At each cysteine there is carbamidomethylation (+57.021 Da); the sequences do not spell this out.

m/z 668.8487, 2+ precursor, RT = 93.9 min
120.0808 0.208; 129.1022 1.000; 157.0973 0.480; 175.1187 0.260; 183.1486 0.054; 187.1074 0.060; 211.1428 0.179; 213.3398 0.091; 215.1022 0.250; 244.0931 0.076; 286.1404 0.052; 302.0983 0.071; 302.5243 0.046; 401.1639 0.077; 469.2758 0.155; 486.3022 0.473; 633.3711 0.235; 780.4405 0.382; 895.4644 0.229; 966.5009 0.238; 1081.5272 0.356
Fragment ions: [(129.1022, "a2"), (157.0973, "b2"), (486.3022, "y4"), (780.4405, "y6"), (1081.5272, "y9"), (175.1187, "y1"), (215.1022, "internal VD"), (966.5009, "y8"), (633.3711, "y5"), (895.4644, "y7"), (120.0808, "immonium F"), (211.1428, "internal PL"), (469.2758, "y4-NH3"), (401.1639, "internal VDAD"), (302.0983, "internal DAD"), (187.1074, "internal VD-CO"), (183.1486, "internal PL-CO"), (286.1404, "internal VDA")]
Suggested sequence: GVVDADFFPLTR
Probability: 99%
Molecular formula: C62H93N15O18
Calculated mass: 1335.6823 Da
Precursor error: +0.4 ppm
Cleavages seen: 8 of 11
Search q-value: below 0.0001
Neutral mass: 1335.683 Da

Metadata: organism=Microbacterium sp. LEw-1055. Conditions of this sample: strain: Viu22. Digestion: trypsin. The instrument in this experiment was Q Exactive HF.